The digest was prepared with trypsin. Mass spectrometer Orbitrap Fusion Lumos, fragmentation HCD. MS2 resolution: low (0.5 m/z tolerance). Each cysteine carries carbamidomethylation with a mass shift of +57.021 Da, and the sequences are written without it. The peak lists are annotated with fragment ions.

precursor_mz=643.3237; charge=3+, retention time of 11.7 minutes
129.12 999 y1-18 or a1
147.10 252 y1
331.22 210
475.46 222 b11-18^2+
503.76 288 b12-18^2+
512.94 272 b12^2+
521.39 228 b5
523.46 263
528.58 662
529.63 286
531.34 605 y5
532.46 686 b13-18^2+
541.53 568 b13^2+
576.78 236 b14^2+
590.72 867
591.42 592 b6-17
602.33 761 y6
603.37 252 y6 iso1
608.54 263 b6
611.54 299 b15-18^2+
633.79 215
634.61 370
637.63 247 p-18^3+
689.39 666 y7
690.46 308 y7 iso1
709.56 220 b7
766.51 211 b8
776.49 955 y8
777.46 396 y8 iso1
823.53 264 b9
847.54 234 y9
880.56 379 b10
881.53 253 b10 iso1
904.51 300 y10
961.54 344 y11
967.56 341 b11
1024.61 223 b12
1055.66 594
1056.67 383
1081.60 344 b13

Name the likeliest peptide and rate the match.
RPPVASTGGGSGGASSAGAQQK (almost certain, 99%)

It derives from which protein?
Microtubule-associated protein RP/EB family member 1 (A0A913XAP4), residues 182 to 203 (not unique: other genes encoding it, 1).